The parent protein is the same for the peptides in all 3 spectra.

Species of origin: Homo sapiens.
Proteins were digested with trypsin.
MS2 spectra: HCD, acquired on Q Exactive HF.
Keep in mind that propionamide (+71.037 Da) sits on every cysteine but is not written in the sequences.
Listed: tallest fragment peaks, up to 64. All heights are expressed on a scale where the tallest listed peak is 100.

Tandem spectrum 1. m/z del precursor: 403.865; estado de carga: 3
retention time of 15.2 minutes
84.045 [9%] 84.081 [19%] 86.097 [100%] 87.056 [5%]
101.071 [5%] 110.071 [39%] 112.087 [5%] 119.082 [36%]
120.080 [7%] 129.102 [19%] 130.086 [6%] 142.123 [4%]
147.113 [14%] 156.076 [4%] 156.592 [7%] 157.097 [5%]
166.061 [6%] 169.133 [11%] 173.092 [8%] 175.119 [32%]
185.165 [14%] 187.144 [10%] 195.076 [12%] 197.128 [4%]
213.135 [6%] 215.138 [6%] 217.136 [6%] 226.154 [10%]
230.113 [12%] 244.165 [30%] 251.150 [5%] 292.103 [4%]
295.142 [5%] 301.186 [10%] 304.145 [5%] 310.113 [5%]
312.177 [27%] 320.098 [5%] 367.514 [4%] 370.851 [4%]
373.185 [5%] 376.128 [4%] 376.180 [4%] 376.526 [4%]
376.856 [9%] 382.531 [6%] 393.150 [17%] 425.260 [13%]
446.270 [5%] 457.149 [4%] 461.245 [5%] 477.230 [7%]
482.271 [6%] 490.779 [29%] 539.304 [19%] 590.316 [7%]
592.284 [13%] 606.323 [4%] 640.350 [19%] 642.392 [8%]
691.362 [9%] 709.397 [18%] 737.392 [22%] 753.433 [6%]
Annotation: {"86.097": "imm(L/I)", "87.056": "imm(N)", "110.071": "imm(H)", "112.087": "imm(R-NH3)", "156.592": "y2 2+", "175.119": "y1", "213.135": "y3 2+", "310.113": "internal GDH", "312.177": "y2", "382.531": "p-CH4SO 3+", "393.150": "b4-CH4SO", "425.260": "y3", "457.149": "b4", "539.304": "y4", "640.350": "y5", "753.433": "y6"}
Plausible peptides:
1. M[+15.9949]GDHLTNLHR (99%)

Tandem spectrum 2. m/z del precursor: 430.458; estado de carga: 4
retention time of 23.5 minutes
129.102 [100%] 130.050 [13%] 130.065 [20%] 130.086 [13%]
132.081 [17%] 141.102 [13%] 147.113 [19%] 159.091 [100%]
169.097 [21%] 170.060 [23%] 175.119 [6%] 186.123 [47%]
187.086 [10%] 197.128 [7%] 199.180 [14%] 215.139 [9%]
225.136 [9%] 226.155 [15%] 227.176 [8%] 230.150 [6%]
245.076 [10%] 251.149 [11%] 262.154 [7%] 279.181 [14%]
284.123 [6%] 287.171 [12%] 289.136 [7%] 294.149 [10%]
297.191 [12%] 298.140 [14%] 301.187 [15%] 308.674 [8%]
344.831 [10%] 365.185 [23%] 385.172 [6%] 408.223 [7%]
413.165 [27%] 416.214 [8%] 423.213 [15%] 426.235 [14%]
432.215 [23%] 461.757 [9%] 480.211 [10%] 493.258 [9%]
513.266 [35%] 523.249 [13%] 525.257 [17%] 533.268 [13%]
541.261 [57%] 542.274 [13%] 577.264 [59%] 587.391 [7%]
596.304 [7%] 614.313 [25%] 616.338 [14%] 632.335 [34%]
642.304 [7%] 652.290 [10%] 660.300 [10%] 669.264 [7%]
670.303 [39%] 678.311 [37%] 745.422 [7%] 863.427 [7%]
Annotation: {"129.102": "y1-H2O", "130.086": "y1-NH3", "141.102": "internal PA-CO", "147.113": "y1", "159.091": "imm(W)", "169.097": "internal PA", "186.123": "internal GK", "226.155": "b2", "230.150": "y2-CH4SO", "245.076": "internal ED", "279.181": "b3-H2O", "284.123": "internal PDA", "287.171": "internal GKT", "289.136": "y5 2+", "294.149": "y2", "297.191": "b3", "298.140": "internal PAE", "301.187": "y3-CH4SO", "365.185": "y3", "385.172": "internal TPDA", "408.223": "b4-H2O", "413.165": "internal PAED", "416.214": "y4-CH4SO", "423.213": "y8-H2O 2+", "426.235": "b4", "432.215": "y8 2+", "480.211": "y4", "493.258": "y9-CH4SO 2+", "513.266": "a5", "523.249": "b5-H2O", "525.257": "y9 2+", "541.261": "b5", "577.264": "y5", "614.313": "y6-CH4SO", "642.304": "a6", "652.290": "b6-H2O", "660.300": "y6-H2O", "670.303": "b6", "678.311": "y6", "863.427": "y8"}
Plausible peptides:
1. KPAEDEWGKTPDAM[+15.9949]K (99%)

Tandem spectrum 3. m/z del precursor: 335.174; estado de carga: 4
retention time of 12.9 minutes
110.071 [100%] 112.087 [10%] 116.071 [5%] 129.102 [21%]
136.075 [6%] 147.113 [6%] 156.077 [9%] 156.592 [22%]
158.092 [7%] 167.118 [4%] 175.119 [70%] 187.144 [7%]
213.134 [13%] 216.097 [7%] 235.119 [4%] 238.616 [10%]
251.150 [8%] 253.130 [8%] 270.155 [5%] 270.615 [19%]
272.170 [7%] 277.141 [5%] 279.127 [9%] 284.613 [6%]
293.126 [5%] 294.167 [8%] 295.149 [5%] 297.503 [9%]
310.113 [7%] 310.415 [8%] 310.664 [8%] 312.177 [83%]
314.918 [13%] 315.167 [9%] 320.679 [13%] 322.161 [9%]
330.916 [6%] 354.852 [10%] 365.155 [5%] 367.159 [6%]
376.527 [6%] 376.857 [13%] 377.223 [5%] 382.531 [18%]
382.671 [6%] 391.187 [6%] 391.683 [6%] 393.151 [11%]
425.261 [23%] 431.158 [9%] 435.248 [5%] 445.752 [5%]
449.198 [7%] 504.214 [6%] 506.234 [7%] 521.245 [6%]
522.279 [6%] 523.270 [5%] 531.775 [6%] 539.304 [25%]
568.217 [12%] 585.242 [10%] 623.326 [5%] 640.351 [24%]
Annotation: {"110.071": "imm(H)", "112.087": "imm(R-NH3)", "156.592": "y2 2+", "158.092": "y1-NH3", "175.119": "y1", "213.134": "y3 2+", "216.097": "internal TN", "251.150": "internal HL", "270.155": "y4 2+", "284.613": "b5-NH3 2+", "293.126": "b5 2+", "294.167": "y2-H2O", "295.149": "y2-NH3", "297.503": "y7 3+", "310.113": "internal GDH", "312.177": "y2", "320.679": "y5 2+", "330.916": "p-NH3 4+", "354.852": "y9 3+", "377.223": "y6 2+", "391.187": "b7-H2O 2+", "425.261": "y3", "431.158": "b4-NH3", "445.752": "y7 2+", "521.245": "b5-CH4SO", "522.279": "y4-NH3", "531.775": "y9 2+", "539.304": "y4", "568.217": "b5-NH3", "585.242": "b5", "623.326": "y5-NH3", "640.351": "y5"}
Plausible peptides:
1. KM[+15.9949]GDHLTNLHR (99%)

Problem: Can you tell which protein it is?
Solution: Ferritin light chain (FTL, P02792).

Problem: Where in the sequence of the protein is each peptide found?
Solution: KPAEDEWGKTPDAMK (84-98), KMGDHLTNLHR (144-154), MGDHLTNLHR (145-154).

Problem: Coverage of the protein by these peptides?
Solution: The covered part amounts to 26 of 175 residues (15%).